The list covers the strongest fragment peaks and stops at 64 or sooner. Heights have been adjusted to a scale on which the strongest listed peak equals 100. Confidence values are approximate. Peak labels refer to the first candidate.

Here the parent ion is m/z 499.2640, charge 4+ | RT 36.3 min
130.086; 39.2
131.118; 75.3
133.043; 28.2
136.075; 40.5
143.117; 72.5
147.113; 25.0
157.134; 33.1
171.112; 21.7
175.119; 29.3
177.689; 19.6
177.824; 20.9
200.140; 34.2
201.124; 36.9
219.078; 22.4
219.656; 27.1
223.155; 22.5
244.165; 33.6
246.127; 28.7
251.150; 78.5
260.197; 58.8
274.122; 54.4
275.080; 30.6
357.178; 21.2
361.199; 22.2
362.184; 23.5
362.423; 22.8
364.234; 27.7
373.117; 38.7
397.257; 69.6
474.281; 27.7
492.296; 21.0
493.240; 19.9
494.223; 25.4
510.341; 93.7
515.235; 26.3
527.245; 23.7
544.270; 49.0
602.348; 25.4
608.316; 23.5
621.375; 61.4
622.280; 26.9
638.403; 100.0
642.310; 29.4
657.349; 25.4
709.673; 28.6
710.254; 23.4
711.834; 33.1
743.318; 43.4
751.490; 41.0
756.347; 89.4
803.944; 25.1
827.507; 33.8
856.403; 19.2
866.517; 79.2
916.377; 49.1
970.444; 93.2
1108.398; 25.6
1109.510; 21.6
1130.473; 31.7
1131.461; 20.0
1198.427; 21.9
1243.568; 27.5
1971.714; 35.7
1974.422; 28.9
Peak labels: {"147.113": "y1 +K", "260.197": "y2 +I", "397.257": "y3 +H", "510.341": "y4 +L", "638.403": "y5 +Q", "751.490": "y6 +I", "866.517": "y7 +D", "803.944": "y13²⁺", "274.122": "b2 +LC[Carbamidomethyl]", "657.349": "b5 +NLR", "515.235": "b8²⁺ +PC[Carbamidomethyl]D", "1243.568": "b10 +VD", "622.280": "b10²⁺", "130.086": "y1-NH3", "621.375": "y5-NH3", "474.281": "y8-H2O²⁺", "246.127": "a2", "357.178": "int. DIQ", "364.234": "int. LHI", "373.117": "int. PC[Carbamidomethyl]D", "492.296": "int. IQLH", "544.270": "int. C[Carbamidomethyl]NLR", "133.043": "imm C(cam)"}
First choice: LC[Carbamidomethyl]NLRPC[Carbamidomethyl]DVDIQLHIK
Chance of being right: 99%
Mods: carbamidomethylation on C2 and carbamidomethylation on C7
Elemental formula: C85H144N26O25S2
Cleavages seen: 11 of 15
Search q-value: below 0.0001
From protein: CCN family member 4 (Ccn4, O54775)
Organism: Mus musculus
Precursor neutral mass: 1993.027 Da

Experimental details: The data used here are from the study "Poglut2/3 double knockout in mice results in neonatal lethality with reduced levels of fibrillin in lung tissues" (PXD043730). Species of origin: Mus musculus. The protein sample was treated with trypsin for digestion. Mass spectrometer Q Exactive, fragmentation HCD.